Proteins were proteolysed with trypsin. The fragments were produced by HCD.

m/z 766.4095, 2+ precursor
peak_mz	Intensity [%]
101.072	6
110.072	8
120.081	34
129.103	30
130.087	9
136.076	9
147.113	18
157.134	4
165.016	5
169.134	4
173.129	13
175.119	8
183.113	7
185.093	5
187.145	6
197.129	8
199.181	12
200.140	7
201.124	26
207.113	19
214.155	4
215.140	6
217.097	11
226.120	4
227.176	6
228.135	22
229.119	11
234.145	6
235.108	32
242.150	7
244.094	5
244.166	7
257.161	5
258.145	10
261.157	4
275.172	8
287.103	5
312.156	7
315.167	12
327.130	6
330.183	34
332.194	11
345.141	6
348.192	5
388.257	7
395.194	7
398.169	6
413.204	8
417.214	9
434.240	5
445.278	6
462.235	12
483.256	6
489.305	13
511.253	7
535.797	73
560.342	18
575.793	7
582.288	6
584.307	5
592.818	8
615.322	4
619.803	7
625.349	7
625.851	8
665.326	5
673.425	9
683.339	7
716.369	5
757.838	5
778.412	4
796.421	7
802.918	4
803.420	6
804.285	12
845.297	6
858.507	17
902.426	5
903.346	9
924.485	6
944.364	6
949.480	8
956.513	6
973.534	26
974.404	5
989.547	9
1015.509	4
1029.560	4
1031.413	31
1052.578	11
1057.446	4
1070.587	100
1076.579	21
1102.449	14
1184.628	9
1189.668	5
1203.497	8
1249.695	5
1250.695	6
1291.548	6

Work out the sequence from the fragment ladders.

Charge 2+ and m/z 766.4095 put the neutral mass of the precursor at 1530.804 Da.

Reading from the C-terminal end, the y series starts at water plus a proton (19.018):
y1 147.113: +128.095 = K
y2 275.172: +128.059 = Q
y3 388.257: +113.085 = L/I
y4 489.305: +101.048 = T
y5 560.342: +71.037 = A
y6 673.425: +113.083 = L/I
y8 858.507: +185.082 = a gap that may be A + N, or G + Q (this step gives no order)
y9 973.534: +115.027 = possibly D
y10 1070.587: +97.053 = P
y11 1184.628: +114.041 = N
How far from the last y ion to MH+? 347.18 = a stretch of undetermined residues

From a start of one proton (1.007), the b ions read from the N-terminal end:
b2 235.108: +234.101 = a gap that may be A + Y, or F + S, or H + P (this step gives no order)
b3 348.192: +113.084 = L/I
b4 462.235: +114.043 = N

The steps fix <234.101>LNP<115.027><185.082>LATLQK, where a mass stands for residues that they leave open. Any L could be I.

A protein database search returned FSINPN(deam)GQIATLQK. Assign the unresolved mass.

234.101 Da is FS, whose residues add up to 234.100.
115.027 Da is N(deam), whose residues add up to 115.027.
185.082 Da is GQ, whose residues add up to 185.080.
Whole peptide: calculated 1530.804 Da, measured 1530.804.

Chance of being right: 0.99
Peak annotations:
- 1070.59: y10+
- 535.80: y10++
- 120.08: imm(F)
- 330.18: b3-H2O+
- 235.11: b2+
- 129.10: y1-H2O+
- 201.12: int SI
- 973.53: y9+
- 228.14: int IN
- 207.11: a2+
- 560.34: y5+
- 147.11: y1+
- 858.51: y8+
- 489.31: y4+
- 173.13: int SI-CO
- 462.24: b4+
- 315.17: int SIN
- 217.10: b2-H2O+
- 1052.58: y10-H2O+
- 258.15: y2-NH3+
- 1184.63: y11+
- 673.43: y6+
- 130.09: y1-NH3+
- 275.17: y2+
- 197.13: int TL-H2O
- 592.82: y11++
- 388.26: y3+
- 200.14: int IN-CO
- 242.15: int QI
- 183.11: int SI-H2O
- 511.25: int PN(deam)GQI
- 398.17: int PN(deam)GQ
- 101.07: imm(Q)
- 215.14: int TL
- 582.29: int PN(deam)GQIA
- 956.51: y9-NH3+
- 187.15: int TL-CO
- 327.13: int NPN(deam)
- 348.19: b3+
- 257.16: y2-H2O+
- 584.31: y11-NH3++
- 434.24: a4+
- 214.16: int QI-CO